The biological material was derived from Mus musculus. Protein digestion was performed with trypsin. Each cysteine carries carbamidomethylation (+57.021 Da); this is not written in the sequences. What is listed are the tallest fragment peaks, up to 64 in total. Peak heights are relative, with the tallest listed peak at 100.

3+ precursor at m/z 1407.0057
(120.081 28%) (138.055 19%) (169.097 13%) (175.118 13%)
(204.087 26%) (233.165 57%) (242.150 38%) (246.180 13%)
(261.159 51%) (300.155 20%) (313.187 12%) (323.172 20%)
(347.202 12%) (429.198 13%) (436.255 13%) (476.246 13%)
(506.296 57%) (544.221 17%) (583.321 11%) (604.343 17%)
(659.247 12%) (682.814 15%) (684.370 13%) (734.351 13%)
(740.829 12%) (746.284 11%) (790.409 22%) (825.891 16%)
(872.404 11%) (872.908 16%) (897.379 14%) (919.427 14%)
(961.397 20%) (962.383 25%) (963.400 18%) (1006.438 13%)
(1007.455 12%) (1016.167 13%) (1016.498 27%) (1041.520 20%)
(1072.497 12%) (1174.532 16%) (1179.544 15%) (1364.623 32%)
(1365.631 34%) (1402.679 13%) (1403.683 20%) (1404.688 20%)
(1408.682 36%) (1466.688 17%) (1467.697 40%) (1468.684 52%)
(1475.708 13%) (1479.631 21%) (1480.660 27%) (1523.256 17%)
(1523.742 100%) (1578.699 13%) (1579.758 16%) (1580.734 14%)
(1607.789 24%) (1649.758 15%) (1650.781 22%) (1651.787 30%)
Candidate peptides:
  FILGEEDDSPAPPQLFTELDELLAVDGQEMEWKETAR (confidence 0.90)
Modifications: none
Monoisotopic mass: 4217.9991 Da
Bonds covered: 14 of 36
Protein match: Electrogenic sodium bicarbonate cotransporter 1 (Slc4a4, O88343)
Location: 94-130
Organism: Mus musculus
Annotation:
- 233.17: a2
- 261.16: b2
- 1365.63: y11 isotope
- 1364.62: y11
- 120.08: Imm-F
- 1650.78: y29 2+
- 790.41: y6
- 1479.63: y12
- 323.17: internal PPQ
- 300.16: internal LGE
- 1523.26: y26 2+
- 604.34: y5
- 872.91: y15-H2O 2+
- 1174.53: b11
- 1649.76: y14
- 1179.54: y9
- 682.81: y11 2+
- 175.12: y1
- 436.26: internal PPQL
- 476.25: y4
- 429.20: internal LGEE
- 1006.44: b9
- 1578.70: y13
- 684.37: internal PPQLFT
- 347.20: y3
- 583.32: internal PPQLF